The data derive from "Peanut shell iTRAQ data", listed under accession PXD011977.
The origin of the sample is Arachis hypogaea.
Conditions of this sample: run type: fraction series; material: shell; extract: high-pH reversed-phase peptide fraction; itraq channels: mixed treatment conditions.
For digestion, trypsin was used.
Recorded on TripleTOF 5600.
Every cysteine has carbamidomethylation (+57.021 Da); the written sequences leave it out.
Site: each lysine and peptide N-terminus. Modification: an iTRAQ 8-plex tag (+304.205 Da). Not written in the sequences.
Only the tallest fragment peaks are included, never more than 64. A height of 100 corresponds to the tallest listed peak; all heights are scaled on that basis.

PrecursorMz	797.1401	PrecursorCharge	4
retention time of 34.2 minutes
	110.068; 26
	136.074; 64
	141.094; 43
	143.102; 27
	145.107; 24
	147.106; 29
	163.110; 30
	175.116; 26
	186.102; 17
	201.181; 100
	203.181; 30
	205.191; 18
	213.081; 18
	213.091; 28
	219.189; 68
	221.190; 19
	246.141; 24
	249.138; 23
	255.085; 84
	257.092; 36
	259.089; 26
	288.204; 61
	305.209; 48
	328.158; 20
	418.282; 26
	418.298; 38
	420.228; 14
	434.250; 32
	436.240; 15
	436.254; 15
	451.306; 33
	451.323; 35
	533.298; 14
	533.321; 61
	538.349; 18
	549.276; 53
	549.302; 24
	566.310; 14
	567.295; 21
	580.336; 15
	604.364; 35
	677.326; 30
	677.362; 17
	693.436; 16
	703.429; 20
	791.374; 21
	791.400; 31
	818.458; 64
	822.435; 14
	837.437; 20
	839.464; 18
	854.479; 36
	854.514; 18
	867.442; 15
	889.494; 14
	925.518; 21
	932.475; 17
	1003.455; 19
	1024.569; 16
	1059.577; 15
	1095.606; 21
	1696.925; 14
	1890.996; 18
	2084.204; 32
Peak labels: y1 = 175.116; y2 = 288.204; y8 = 854.479; y9 = 925.518; y10 = 1024.569; y11 = 1095.606; y18 = 1890.996; b1 = 434.250; b2 = 549.276; b3 = 677.326; b4 = 791.374; b6 = 1003.455; y8-NH3 = 837.437; imm. H = 110.068; imm. Y = 136.074; intact tag = 305.209
Leading candidate: EDQNPDYEPTELAFHAVAPPGTVDLR
Estimated probability: 90%
Molecular formula: C134[13C]7H213N36[15N]O47 | Calculated mass: 3184.5620 Da | Share of listed intensity explained: 28% | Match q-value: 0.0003 | Observed mass: 3184.531 Da | Residues whose order the peaks leave open: P5-D6, Y7-E8, P9-H15, P19-D24